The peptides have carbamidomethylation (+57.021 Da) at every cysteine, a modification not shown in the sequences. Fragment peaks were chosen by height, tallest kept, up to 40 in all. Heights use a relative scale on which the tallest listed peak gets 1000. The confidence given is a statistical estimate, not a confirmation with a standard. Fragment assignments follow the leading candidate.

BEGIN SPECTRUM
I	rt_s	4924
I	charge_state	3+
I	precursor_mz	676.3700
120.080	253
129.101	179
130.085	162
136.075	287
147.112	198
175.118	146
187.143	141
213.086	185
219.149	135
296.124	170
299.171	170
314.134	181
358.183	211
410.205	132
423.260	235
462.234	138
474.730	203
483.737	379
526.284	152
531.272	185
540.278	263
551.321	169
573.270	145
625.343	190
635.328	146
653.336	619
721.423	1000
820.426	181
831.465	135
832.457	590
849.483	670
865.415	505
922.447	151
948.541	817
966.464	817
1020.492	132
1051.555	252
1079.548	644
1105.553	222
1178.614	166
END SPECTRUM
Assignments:
721.42 → y6
966.46 → b9
849.48 → y7
1079.55 → b10
653.34 → b6
832.46 → y7-NH3
865.42 → b8
483.74 → b9^2
136.08 → Imm-Y
540.28 → b10^2
1051.56 → a10
423.26 → y3
358.18 → b3
474.73 → b9-H2O^2
147.11 → y1
625.34 → a6
213.09 → int(PD)
531.27 → b10-H2O^2
314.13 → int(TPD)
129.10 → y1-H2O
299.17 → int(QGL)
296.12 → int(TPD-H2O)
551.32 → y4
1178.61 → b11
130.09 → y1-NH3
526.28 → int(PDTIV)
635.33 → b6-H2O
462.23 → int(GLQY)
Candidate sequences:
#1 SNRPPTPDTIVQGLQYLK: near certain
Modified residues: none
Elemental formula: C90H147N25O28
Monoisotopic mass: 2026.0847 Da
Explained intensity: 78%
Cleavages seen: 10 of 17
Species: Pisum sativum
Residues whose order the peaks leave open: S1-R3, P4-T6, P7-D8, G13-L14, Y16-L17

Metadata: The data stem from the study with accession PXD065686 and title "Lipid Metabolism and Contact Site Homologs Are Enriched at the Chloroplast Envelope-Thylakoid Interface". The sample derives from Lathyrus oleraceus. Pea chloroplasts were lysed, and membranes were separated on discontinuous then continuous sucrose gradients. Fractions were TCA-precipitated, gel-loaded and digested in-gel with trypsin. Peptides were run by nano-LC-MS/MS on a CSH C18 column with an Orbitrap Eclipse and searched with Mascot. Experimental condition: material: chloroplast membrane fraction; extract: sucrose gradient membrane fraction, in-gel tryptic digest. The digesting enzyme was trypsin. The data come from Orbitrap Eclipse.